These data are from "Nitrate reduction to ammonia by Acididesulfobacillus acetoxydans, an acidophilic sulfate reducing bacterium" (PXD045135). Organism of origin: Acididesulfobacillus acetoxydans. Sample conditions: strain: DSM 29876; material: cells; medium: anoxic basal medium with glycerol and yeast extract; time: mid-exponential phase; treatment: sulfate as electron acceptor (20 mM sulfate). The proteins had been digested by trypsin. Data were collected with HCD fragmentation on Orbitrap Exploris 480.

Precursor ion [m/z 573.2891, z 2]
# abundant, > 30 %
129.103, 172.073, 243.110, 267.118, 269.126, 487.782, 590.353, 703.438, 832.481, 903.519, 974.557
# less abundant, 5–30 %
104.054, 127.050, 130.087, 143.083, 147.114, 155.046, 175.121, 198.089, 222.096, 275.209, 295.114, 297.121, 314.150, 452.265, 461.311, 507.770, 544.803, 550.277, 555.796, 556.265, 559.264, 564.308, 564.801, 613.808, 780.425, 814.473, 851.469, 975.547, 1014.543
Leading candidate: MYADDKFKK
Probability correct: 0.99
Competing matches: none found
Modifications: none | Formula: C52H80N12O15S | Backbone bonds with an ion: 5 of 8 | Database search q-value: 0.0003 | Protein's organism: Acididesulfobacillus acetoxydans | Observed mass: 1144.564 Da | Order taken from the database: D4-F7
Annotation: 104.054 (imm(M)); 129.103 (y1-H2O); 130.087 (y1-NH3); 147.114 (y1); 267.118 (a2); 275.209 (y2); 295.114 (b2); 507.770 (y8(2+)); 780.425 (y6); 851.469 (y7); 1014.543 (y8)